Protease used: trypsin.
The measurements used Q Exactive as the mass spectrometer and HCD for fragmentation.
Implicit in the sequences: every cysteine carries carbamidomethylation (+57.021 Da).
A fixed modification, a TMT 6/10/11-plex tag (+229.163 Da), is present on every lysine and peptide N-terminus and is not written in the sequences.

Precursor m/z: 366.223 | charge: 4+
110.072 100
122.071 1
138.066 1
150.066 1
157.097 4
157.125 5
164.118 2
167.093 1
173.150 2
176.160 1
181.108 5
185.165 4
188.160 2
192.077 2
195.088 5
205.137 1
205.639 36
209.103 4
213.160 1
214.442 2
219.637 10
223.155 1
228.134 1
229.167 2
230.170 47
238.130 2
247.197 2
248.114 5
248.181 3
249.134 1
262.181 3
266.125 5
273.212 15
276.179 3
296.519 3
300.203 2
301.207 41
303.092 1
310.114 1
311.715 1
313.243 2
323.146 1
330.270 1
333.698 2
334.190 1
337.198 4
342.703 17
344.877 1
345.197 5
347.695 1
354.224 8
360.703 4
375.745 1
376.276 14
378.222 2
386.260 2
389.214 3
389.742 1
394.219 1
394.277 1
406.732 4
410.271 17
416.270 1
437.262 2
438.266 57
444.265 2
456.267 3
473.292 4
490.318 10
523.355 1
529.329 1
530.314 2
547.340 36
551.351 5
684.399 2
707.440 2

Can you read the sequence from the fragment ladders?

The neutral mass calculated from the precursor m/z 366.223 and charge 4+ is 1460.863 Da.

Start at 19.018 (water plus a proton) and follow the y series from the C-terminus:
y1 376.276: +357.258 = K(+229.16)
y2 490.318: +114.042 = N
y3 547.340: +57.022 = G
y4 684.399: +137.059 = H
Beyond the last y ion, up to the whole peptide (MH+): 777.47 = a gap, left open

b ions: N-terminus first, starting mass one proton (1.007):
b1 301.207: +300.200 = A with the terminal +229.16
b2 438.266: +137.059 = H
b3 551.351: +113.085 = L/I
b ion 707.440: +156.089 = perhaps R, or G + V (order unknown)

b 707.440 plus y 684.399 differs from the neutral mass plus two protons by 71.04 = A

From these steps alone: AHL[156.089 Da]AHGNK. L = Leu or Ile.

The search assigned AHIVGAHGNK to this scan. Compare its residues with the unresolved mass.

156.089 Da is VG, whose residues add up to 156.090.
The whole peptide comes to 1460.862 Da, against 1460.863 measured.

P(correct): 99%
Peaks accounted for: 110.072 H immonium | 157.097 VG internal | 167.093 HG-28 internal | 181.108 AH-28 internal | 185.165 IV-28 internal | 195.088 HG internal | 209.103 AH internal | 213.160 IV internal | 219.637 b2^2+ | 228.134 VGA internal | 230.170 intact tag | 266.125 GAH internal | 273.212 a1 | 276.179 b3^2+ | 301.207 b1 | 323.146 GAHG internal | 334.190 y4-17^2+ | 342.703 y4^2+ | 354.224 b5^2+ | 376.276 y1 | 378.222 y5^2+ | 389.742 b6^2+ | 406.732 y6^2+ | 410.271 a2 | 438.266 b2 | 456.267 y7^2+ | 473.292 y2-17 | 490.318 y2 | 523.355 a3 | 529.329 y3-18 | 530.314 y3-17 | 547.340 y3 | 551.351 b3 | 684.399 y4 | 707.440 b5